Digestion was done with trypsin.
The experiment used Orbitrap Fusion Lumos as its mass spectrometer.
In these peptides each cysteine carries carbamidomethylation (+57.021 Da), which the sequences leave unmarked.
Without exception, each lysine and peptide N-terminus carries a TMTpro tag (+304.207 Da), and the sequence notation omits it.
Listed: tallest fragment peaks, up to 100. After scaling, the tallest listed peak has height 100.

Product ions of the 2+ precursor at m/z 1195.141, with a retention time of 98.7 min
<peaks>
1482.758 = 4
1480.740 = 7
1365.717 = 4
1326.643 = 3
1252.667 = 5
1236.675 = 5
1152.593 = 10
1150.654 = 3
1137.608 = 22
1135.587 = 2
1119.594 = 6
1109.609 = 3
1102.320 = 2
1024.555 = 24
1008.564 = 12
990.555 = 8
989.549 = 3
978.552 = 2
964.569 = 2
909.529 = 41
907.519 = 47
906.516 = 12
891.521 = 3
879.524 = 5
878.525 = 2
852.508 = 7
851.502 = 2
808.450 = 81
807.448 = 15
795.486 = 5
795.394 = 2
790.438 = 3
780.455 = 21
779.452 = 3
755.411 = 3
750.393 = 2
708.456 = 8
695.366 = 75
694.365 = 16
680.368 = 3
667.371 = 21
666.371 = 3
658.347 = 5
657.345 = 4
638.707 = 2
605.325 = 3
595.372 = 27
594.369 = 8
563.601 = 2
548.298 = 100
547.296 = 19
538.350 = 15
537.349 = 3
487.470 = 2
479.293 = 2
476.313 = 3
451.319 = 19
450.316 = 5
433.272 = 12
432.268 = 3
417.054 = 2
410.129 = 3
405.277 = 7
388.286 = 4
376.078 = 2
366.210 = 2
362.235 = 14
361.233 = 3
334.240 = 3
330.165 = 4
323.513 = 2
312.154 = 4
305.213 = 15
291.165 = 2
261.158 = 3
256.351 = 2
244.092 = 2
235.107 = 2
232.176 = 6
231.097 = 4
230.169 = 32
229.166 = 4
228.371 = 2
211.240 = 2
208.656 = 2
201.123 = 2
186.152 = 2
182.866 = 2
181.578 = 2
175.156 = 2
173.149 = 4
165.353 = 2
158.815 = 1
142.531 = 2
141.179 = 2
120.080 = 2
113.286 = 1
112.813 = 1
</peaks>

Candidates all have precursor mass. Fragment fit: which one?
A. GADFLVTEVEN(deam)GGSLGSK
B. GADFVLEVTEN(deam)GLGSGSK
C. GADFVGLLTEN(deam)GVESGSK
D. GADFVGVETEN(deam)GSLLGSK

The answer is A.

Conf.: 99%
Peak labels:
| m/z | ion |
|---|---|
| 451.319 | y1 |
| 538.350 | y2 |
| 595.372 | y3 |
| 708.456 | y4 |
| 795.486 | y5 |
| 852.508 | y6 |
| 909.529 | y7 |
| 1024.555 | y8 |
| 1252.667 | y10 |
| 1482.758 | y12 |
| 362.235 | b1 |
| 433.272 | b2 |
| 548.298 | b3 |
| 695.366 | b4 |
| 808.450 | b5 |
| 907.519 | b6 |
| 1008.564 | b7 |
| 1137.608 | b8 |
| 1236.675 | b9 |
| 1365.717 | b10 |
| 1480.740 | b11 |
| 891.521 | y7-H2O |
| 1135.587 | y9-H2O |
| 790.438 | b5-H2O |
| 990.555 | b7-H2O |
| 1119.594 | b8-H2O |
| 334.240 | a1 |
| 405.277 | a2 |
| 667.371 | a4 |
| 780.455 | a5 |
| 879.524 | a6 |
| 1109.609 | a8 |
| 201.123 | int(VT) |
| 231.097 | int(TE) |
| 261.158 | int(FL) |
| 312.154 | int(VTE-H2O) |
| 330.165 | int(VTE) |
| 120.080 | imm F |
| 305.213 | whole tag |